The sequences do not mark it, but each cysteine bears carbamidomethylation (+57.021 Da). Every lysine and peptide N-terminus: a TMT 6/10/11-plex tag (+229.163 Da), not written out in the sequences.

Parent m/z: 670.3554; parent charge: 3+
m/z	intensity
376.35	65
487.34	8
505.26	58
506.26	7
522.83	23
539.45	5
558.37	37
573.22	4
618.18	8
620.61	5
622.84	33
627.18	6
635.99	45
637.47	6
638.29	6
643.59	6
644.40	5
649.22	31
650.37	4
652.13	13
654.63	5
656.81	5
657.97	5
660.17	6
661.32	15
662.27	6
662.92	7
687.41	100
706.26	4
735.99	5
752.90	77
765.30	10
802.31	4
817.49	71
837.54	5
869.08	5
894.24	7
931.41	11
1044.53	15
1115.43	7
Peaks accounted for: y1 (376.35), y2 (505.26), y3 (635.99), y4 (765.30), y5 (894.24), b3 (573.22), b6 (802.31), b7 (931.41), b8 (1044.53), b8^2+ (522.83), b9 (1115.43), b9^2+ (558.37), b10^2+ (622.84), b11^2+ (687.41), b12^2+ (752.90), b13^2+ (817.49), y2-H2O (487.34), y3-H2O (618.18), y2 13C (506.26)
Sequences that fit: {"TEITGAEIAEEMEK": "99%"}
Modified residues: only the fixed ones | Formula: C80[13C]8H147N17[15N]2O31S | Monoisotopic mass: 2008.0440 Da | Mass error: +0.2 ppm | Share of listed intensity explained: 79% | Backbone bonds with an ion: 9 of 13 | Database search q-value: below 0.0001 | Protein: Arf-GAP with SH3 domain, ANK repeat and PH domain-containing protein 1 (Asap1, Q9QWY8) | Organism: Mus musculus | Precursor neutral mass: 2008.044 Da | Order not shown by the fragments: T1-I3, T4-A6

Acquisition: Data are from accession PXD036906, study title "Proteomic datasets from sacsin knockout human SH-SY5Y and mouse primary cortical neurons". Sample species: Mus musculus. The digestion used trypsin. Fragment ions were generated by CID. Fragments were measured at unit resolution, so match them within 0.5 m/z.